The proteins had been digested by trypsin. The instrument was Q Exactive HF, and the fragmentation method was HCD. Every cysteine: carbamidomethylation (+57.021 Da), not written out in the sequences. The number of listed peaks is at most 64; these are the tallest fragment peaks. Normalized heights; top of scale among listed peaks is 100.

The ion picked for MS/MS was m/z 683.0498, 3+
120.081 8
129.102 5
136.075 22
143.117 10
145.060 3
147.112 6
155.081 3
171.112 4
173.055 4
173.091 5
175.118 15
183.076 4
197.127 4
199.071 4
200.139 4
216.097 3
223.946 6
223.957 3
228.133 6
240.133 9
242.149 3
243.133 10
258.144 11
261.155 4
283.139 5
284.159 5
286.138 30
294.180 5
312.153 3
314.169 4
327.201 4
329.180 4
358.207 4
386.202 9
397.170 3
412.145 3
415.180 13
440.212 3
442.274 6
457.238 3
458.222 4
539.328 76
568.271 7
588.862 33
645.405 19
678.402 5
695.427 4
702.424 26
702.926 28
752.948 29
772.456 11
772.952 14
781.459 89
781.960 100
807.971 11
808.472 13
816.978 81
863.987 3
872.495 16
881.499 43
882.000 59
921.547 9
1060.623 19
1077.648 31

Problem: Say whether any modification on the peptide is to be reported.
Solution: No, none to report.

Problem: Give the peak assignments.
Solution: 175.118 -> y1 +R; 442.274 -> y4 +PVA; 695.427 -> y6 +PR; 1077.648 -> y10; 539.328 -> y10²⁺; 588.862 -> y11²⁺ +V; 645.405 -> y12²⁺ +L; 702.424 -> y13²⁺ +N; 752.948 -> y14²⁺ +T; 781.459 -> y15²⁺ +G; 816.978 -> y16²⁺ +A; 881.499 -> y17²⁺ +E; 173.055 -> b2 +DG; 286.138 -> b3 +I; 415.180 -> b4 +E; 678.402 -> y6-NH3; 1060.623 -> y10-NH3; 772.456 -> y15-H2O²⁺; 772.952 -> y15-NH3²⁺; 807.971 -> y16-H2O²⁺; 808.472 -> y16-NH3²⁺; 872.495 -> y17-H2O²⁺; 397.170 -> b4-H2O; 145.060 -> a2; 258.144 -> a3; 143.117 -> int. GI-CO; 171.112 -> int. GI; 197.127 -> int. VP; 200.139 -> int. NL-CO; 216.097 -> int. TN; 228.133 -> int. NL; 243.133 -> int. IE; 284.159 -> int. PVS; 314.169 -> int. IEA; 327.201 -> int. NLV; 329.180 -> int. TNL; 386.202 -> int. GTNL; 702.926 -> y13²⁺ isotope; 781.960 -> y15²⁺ isotope; 882.000 -> y17²⁺ isotope

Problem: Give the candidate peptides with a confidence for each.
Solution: DGIEAGTNLVPVSVPRPVAR
Conf.: almost certain, 99%

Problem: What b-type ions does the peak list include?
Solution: b2, b3 and b4.

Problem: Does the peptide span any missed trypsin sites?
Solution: No, none.

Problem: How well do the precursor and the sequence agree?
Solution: By calculation the m/z is 683.0480, which means an error of +2.6 ppm.

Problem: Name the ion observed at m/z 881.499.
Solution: The identity of the m/z 881.499 peak is y17²⁺: the last 17 residues (EAGTNLVPVSVPRPVAR), charge 2+.